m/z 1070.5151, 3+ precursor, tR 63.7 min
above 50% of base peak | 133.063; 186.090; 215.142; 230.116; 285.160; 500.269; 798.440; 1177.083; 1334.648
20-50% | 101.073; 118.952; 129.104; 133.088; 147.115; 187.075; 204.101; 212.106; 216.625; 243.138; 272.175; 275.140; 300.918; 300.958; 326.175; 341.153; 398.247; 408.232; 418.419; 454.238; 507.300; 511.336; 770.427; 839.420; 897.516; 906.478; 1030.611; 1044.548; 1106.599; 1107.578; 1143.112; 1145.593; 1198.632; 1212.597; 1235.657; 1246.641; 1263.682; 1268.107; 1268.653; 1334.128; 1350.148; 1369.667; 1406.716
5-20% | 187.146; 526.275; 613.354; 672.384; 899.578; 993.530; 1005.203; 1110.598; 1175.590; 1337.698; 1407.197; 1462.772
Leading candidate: EITQADQAPELWHTVEDMAM[+15.9949]VGQLPMPR - 85% / none of these - 15%
Elemental formula: C138H217N37O45S3
Matched intensity: 37%
Bonds covered: 12 of 27
Measured neutral mass: 3208.523 Da
Residues whose order the peaks leave open: E1-I2, T3-Q4, D6-Q7, P9-D17, M18-A19, G22-Q23, P25-M26, P27-R28
Peak identities: y2 = 272.175, y4 = 500.269, y5 = 613.354, y7 = 798.440, y8 = 897.516, y9 = 1044.548, y11 = 1246.641, y20++ = 1177.083, y21++ = 1212.597, y23++ = 1334.128, y24++ = 1369.667, b2 = 243.138, y22-NH3++ = 1268.107, b3-H2O = 326.175, b4-H2O = 454.238, a2 = 215.142, internal VGQ = 285.160, internal VGQL = 398.247, internal PELW = 526.275, Q immonium = 101.073

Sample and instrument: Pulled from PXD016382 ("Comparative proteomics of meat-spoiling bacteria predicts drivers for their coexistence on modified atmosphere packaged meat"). Sample details: material: bacterial cells; medium: meat simulation medium; time: exponential growth phase. Enzyme: trypsin. MS instrument: Q Exactive HF-X | fragmentation: HCD.